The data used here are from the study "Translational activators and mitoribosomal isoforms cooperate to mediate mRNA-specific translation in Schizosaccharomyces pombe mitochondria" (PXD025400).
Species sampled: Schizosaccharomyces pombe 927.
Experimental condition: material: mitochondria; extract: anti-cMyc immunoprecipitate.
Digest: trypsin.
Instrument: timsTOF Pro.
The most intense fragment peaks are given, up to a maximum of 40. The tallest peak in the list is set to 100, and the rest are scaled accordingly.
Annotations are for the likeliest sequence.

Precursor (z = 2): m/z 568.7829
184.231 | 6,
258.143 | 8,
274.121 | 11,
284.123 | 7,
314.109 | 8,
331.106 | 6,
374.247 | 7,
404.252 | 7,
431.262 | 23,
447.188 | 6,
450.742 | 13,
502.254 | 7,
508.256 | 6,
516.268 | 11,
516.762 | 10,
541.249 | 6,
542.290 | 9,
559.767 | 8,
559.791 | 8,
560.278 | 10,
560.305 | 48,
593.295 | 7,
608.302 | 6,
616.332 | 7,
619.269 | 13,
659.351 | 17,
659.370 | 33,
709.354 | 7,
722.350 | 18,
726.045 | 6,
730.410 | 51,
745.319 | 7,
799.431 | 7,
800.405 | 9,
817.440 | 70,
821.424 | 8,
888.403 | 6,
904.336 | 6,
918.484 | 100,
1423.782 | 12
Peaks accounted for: 431.26 = y4, 560.31 = y5 +E, 659.37 = y6 +V, 730.41 = y7 +A, 817.44 = y8 +S, 918.48 = y9 +T, 258.14 = y2-NH3, 542.29 = y5-H2O, 799.43 = y8-H2O, 800.41 = y8-NH3, 450.74 = y9-H2O²⁺, 516.27 = y10-H2O²⁺, 516.76 = y10-NH3²⁺, 745.32 = b8-H2O, 560.28 = p-NH3²⁺
Top candidate: SMTSAVEGVQK (confidence 99%)
Molecular formula: C46H81N13O18S; Intensity explained: 66%; Cleavages seen: 6 of 10; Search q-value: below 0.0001; Taxon: Schizosaccharomyces pombe; Observed mass: 1135.551 Da